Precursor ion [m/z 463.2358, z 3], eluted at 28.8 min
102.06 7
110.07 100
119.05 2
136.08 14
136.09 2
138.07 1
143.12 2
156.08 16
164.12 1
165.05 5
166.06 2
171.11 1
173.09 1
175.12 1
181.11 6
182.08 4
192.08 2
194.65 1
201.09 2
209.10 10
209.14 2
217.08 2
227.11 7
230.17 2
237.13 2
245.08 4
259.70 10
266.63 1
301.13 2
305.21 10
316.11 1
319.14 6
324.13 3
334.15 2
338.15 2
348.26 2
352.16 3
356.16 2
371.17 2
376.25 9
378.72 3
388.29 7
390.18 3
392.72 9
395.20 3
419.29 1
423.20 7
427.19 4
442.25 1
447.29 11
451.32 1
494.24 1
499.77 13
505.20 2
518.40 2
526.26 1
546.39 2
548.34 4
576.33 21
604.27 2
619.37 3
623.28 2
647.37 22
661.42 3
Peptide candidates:
#1 [TMTpro]-AAEAHVDAHY | 99%
Modified residues: a TMTpro tag on the N-terminus | Formula: C55[13C]7H91N15[15N]2O19 | Theoretical neutral mass: 1386.6853 Da | Matched intensity: 75% | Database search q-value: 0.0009 | Species: Homo sapiens | Order not shown by the fragments: none
Identified fragments: y1+ = 182.08, y2+ = 319.14, y3+ = 390.18, y4+ = 505.20, y5+ = 604.27, y6++ = 371.17, b1+ = 376.25, b2+ = 447.29, b3+ = 576.33, b4+ = 647.37, b5++ = 392.72, b6++ = 442.25, b7++ = 499.77, y2-H2O+ = 301.13, a1+ = 348.26, a2+ = 419.29, a3+ = 548.34, a4+ = 619.37, internal AE-CO = 173.09, internal AH-CO = 181.11, internal AE = 201.09, internal AH = 209.10, internal HV-CO = 209.14, internal HV = 237.13, internal DAH = 324.13, internal EAH = 338.15, internal HVD = 352.16, internal AHVD = 423.20, imm(E) = 102.06, imm(H) = 110.07, imm(Y) = 136.08, cleaved tag = 305.21

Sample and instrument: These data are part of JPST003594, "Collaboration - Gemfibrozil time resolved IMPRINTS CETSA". Sample from Homo sapiens. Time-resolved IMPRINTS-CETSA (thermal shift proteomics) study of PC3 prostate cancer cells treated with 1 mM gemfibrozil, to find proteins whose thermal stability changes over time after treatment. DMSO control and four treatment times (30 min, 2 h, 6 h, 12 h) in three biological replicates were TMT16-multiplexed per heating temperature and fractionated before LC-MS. The sample: strain: PC3; fraction: 18. Protein digestion was performed with trypsin. The measurements used Q Exactive as the mass spectrometer and HCD for fragmentation.